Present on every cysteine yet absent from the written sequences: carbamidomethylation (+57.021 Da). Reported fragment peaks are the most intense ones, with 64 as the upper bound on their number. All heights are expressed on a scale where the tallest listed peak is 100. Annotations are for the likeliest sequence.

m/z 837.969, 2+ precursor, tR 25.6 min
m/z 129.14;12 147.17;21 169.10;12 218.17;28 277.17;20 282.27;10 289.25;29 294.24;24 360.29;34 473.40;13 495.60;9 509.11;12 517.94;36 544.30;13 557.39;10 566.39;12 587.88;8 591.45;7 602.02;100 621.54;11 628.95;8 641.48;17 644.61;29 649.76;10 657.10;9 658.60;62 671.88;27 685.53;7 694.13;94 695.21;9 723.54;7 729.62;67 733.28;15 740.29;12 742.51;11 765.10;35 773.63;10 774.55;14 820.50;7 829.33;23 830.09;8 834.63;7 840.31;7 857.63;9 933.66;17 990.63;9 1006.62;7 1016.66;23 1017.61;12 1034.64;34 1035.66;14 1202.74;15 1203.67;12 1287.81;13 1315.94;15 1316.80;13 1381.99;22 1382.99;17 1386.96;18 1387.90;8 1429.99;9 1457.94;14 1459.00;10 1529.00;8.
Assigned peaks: 129.14 y_1-H2O | 147.17 y_1 | 218.17 y_2 | 277.17 b_2-NH3 | 289.25 y_3 | 294.24 b_2 | 360.29 y_4 | 473.40 y_5 | 517.94 b_10²⁺ | 544.30 y_6 | 566.39 b_11²⁺ | 591.45 b_5 | 602.02 b_12²⁺ | 641.48 y_7 | 658.60 b_13²⁺ | 694.13 b_14²⁺ | 729.62 b_15²⁺ | 742.51 y_8 | 765.10 b_16²⁺ | 829.33 prec-H2O²⁺ | 834.63 b_8 | 933.66 b_9 | 1006.62 a_10 | 1016.66 b_10-H2O | 1034.64 b_10 | 1035.66 b_10 13C | 1202.74 b_12 | 1203.67 b_12 13C | 1287.81 a_13 | 1315.94 b_13 | 1316.80 b_13 13C | 1381.99 y_15 | 1382.99 y_15 13C | 1386.96 b_14 | 1387.90 b_14 13C | 1457.94 b_15 | 1459.00 b_15 13C | 1529.00 b_16
Top hit: HRPAEVGSVTPAIAAAK, 99%
PTMs: none; Calculated monoisotopic mass: 1673.9213 Da; Backbone bonds with an ion: 11 of 16; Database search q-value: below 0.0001; Source protein: Uncharacterized protein (TGME49_289970, S8F3D1); Precursor neutral mass: 1673.923 Da; Stretches of unproven order: H1-R2, P3-E5, V6-S8

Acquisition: The sample is from Toxoplasma gondii. Peptides were generated by digestion with trypsin. Data were collected on Orbitrap Eclipse. Low-resolution MS/MS; allow 0.5 m/z on fragment masses.